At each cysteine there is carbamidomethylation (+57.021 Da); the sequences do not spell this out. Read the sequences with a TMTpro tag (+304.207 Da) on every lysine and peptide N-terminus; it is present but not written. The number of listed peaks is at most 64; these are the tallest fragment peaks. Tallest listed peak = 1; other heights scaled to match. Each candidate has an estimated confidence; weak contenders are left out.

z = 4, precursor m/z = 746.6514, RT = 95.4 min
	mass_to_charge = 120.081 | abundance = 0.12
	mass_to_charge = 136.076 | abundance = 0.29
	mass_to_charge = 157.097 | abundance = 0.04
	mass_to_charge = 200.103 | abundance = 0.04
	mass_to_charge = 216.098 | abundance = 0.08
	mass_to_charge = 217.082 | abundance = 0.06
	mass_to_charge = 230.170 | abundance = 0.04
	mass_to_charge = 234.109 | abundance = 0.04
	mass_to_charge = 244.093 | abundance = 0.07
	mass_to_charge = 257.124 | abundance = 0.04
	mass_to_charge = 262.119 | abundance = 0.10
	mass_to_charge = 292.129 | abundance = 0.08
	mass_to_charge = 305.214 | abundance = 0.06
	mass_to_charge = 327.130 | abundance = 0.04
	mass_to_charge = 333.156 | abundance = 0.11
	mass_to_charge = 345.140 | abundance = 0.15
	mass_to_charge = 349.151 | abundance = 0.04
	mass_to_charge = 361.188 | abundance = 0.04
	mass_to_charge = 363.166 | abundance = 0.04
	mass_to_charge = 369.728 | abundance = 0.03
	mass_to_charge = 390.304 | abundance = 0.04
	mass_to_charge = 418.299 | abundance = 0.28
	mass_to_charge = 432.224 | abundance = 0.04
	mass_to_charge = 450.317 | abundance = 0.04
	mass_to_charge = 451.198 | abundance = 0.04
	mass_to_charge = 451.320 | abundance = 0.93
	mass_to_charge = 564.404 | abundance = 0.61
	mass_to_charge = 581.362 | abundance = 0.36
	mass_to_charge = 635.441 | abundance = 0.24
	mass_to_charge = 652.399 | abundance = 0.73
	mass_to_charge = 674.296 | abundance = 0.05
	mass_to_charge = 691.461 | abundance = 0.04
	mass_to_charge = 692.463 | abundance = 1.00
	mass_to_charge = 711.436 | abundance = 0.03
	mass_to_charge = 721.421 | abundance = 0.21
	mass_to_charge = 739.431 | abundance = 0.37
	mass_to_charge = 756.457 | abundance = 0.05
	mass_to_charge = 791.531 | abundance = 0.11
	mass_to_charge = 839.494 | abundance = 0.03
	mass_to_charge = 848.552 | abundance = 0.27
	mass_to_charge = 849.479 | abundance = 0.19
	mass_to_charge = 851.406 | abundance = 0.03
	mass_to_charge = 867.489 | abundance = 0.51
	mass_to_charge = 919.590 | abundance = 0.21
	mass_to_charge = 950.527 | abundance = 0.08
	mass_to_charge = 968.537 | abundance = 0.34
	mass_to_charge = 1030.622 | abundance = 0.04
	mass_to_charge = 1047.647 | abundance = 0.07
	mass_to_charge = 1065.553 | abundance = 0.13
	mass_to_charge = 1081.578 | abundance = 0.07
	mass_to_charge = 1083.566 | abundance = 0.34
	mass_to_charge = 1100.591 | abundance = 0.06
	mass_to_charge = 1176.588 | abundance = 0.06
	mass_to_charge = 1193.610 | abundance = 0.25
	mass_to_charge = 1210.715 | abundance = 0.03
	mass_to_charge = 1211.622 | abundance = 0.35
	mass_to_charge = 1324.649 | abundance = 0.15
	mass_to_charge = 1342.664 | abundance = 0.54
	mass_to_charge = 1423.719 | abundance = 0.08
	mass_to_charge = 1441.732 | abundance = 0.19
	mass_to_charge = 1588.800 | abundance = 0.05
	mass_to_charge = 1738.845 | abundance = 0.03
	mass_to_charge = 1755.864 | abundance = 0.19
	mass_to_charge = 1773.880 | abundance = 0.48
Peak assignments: 451.320: y(1) +K; 564.404: y(2) +L; 635.441: y(3) +A; 692.463: y(4) +G; 791.531: y(5) +V; 848.552: y(6) +G; 919.590: y(7) +A; 1047.647: y(8) +Q; 1210.715: y(9) +Y; 418.299: b(1) +I; 581.362: b(2) +Y; 652.399: b(3) +A; 739.431: b(4) +S; 867.489: b(5) +Q; 968.537: b(6) +T; 1083.566: b(7) +D; 1211.622: b(8) +Q; 1342.664: b(9) +M; 1441.732: b(10) +V; 1588.800: b(11) +F; 1773.880: b(13) +NA; 1030.622: y(8)-NH3; 721.421: b(4)-H2O; 849.479: b(5)-H2O; 950.527: b(6)-H2O; 1065.553: b(7)-H2O; 1193.610: b(8)-H2O; 1324.649: b(9)-H2O; 1423.719: b(10)-H2O; 1755.864: b(13)-H2O; 390.304: a(1); 711.436: a(4); 839.494: a(5); 157.097: internal GV; 200.103: internal QA; 216.098: internal SQ; 217.082: internal TD; 244.093: internal DQ; 257.124: internal QAG; 262.119: internal FN; 292.129: internal YQ; 327.130: internal QTD-H2O; 333.156: internal FNA; 345.140: internal QTD; 349.151: internal NAY; 361.188: internal VFN; 363.166: internal AYQ; 432.224: internal VFNA; 120.081: imm(F); 136.076: imm(Y); 305.214: tag ion
ID: IYASQTDQMVFNAYQAGVGALK (secure, 99%)
PTMs: only the fixed ones; Chemical formula: C122[13C]14H213N29[15N]4O39S; Error: -0.2 ppm; Matched intensity: 95%; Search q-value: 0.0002; Protein match: Charged multivesicular body protein 7 (Chmp7, D4A7H9); Neutral mass: 2982.576 Da; Order not shown by the fragments: N12-A13

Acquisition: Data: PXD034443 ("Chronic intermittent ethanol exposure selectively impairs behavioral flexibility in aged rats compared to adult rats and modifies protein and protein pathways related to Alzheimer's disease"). The sample was prepared from Rattus norvegicus. Conditions of this sample: material: hippocampus; time: young adult (8 weeks old at start); tmt mix: ethanol gavage and water gavage rats; fraction: 12. The digestion used trypsin. Instrument used: Q Exactive HF.